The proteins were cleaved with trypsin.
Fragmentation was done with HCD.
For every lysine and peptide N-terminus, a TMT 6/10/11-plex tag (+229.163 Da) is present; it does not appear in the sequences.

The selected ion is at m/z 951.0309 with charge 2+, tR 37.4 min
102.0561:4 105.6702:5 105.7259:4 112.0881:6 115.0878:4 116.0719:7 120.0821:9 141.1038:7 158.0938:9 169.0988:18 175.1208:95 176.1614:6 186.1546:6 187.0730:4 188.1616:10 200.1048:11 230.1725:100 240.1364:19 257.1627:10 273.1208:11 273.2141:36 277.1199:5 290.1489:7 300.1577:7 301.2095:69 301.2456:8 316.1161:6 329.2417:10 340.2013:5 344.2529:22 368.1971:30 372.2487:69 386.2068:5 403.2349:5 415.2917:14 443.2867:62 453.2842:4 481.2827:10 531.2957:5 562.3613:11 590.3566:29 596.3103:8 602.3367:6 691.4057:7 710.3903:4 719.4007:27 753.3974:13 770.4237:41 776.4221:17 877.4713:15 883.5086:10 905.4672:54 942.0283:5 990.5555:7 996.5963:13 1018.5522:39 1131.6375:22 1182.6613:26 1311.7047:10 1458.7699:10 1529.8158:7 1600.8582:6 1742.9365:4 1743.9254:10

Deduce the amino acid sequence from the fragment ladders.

A precursor at m/z 951.0309 with charge 2+ means a neutral mass of 1900.047 Da.

Beginning at water plus a proton (19.018), read the y ions from the C-terminus:
y1 175.1208: +156.1030 = R
y2 290.1489: +115.0281 = D
y3 403.2349: +113.0860 = L/I
y4 531.2957: +128.0608 = Q
y5 602.3367: +71.0410 = A
y7 770.4237: +168.0870 = maybe A + P; order not shown
y8 883.5086: +113.0849 = L/I
y9 996.5963: +113.0877 = L/I
y? 1182.6613: +186.0650 = maybe W, or A + D, or E + G; order not shown
y? 1311.7047: +129.0434 = E
y? 1458.7699: +147.0652 = F
y? 1529.8158: +71.0459 = A
y? 1600.8582: +71.0424 = A
From the last y ion to the whole peptide (MH+): 300.20 = A with the terminal +229.16

The b series is read from the N-terminus and starts from a proton (1.007):
b1 301.2095: +300.2022 = A with the terminal +229.16
b2 372.2487: +71.0392 = A
b3 443.2867: +71.0380 = A
b4 590.3566: +147.0699 = F
b5 719.4007: +129.0441 = E
b6 776.4221: +57.0214 = G
b7 905.4672: +129.0451 = E
b8 1018.5522: +113.0850 = L/I
b9 1131.6375: +113.0853 = L/I

From these steps alone: AAAFEGELL<gap 168.0870>AQLDR. I and L are not distinguished.

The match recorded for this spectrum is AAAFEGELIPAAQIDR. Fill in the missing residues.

PA weighs 168.090, for the gap of 168.0870.
Whole peptide: calculated 1900.026 Da, measured 1900.047.

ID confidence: very high
Labelled peaks:
175.1208 → y1
290.1489 → y2
403.2349 → y3
531.2957 → y4
602.3367 → y5
770.4237 → y7
883.5086 → y8
996.5963 → y9
1182.6613 → y11
1311.7047 → y12
1458.7699 → y13
1529.8158 → y14
1600.8582 → y15
301.2095 → b1
372.2487 → b2
443.2867 → b3
590.3566 → b4
719.4007 → b5
776.4221 → b6
905.4672 → b7
1018.5522 → b8
1131.6375 → b9
158.0938 → y1-NH3
273.1208 → y2-NH3
386.2068 → y3-NH3
753.3974 → y7-NH3
273.2141 → a1
344.2529 → a2
415.2917 → a3
562.3613 → a4
691.4057 → a5
877.4713 → a7
990.5555 → a8
942.0283 → p-H2O++
141.1038 → int(PA-CO)
169.0988 → int(PA)
187.0730 → int(EG)
200.1048 → int(AQ)
240.1364 → int(PAA)
277.1199 → int(FE)
300.1577 → int(GEL)
316.1161 → int(EGE)
368.1971 → int(PAAQ)
481.2827 → int(PAAQI)
596.3103 → int(PAAQID)
102.0561 → E immonium
112.0881 → R-NH3 immonium
120.0821 → F immonium
230.1725 → cleaved tag